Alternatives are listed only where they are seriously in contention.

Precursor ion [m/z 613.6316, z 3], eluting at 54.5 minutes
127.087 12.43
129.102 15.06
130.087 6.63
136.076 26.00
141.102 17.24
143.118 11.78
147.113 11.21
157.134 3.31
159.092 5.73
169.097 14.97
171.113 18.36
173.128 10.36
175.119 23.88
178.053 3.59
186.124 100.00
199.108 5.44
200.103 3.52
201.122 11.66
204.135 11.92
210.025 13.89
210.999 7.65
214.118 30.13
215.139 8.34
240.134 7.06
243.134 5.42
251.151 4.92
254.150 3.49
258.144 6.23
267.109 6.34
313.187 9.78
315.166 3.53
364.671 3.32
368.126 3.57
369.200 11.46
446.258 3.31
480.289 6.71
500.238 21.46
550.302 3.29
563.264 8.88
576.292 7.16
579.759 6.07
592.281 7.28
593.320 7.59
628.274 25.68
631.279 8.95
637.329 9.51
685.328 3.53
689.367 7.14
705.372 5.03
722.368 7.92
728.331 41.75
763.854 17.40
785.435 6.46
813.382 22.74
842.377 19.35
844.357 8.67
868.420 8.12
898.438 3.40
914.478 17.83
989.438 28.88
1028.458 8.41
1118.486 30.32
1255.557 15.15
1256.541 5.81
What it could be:
1. NVVASLHEFNPMMGHR: 99%
PTMs: none; Formula: C79H123N25O22S2; Share of listed intensity explained: 60%
Peak assignments:
- a2+, 186.124
- y6+, 728.331
- y9+, 1118.486
- b2+, 214.118
- y8+, 989.438
- y10++, 628.274
- y1+, 175.119
- y14++, 813.382
- y4+, 500.238
- y7+, 842.377
- int VA, 171.113
- y13++, 763.854
- y10+, 1255.557
- int VA-CO, 143.118
- int SL, 201.122
- y3+, 369.200
- int SL-CO, 173.128
- b3+, 313.187
- y5+, 631.279
- int VAS-H2O, 240.134
- int HE, 267.109
- int VAS, 258.144
- int LH, 251.151
- y6++, 364.671

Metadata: Digestion protease: trypsin. Spectra from Q Exactive HF.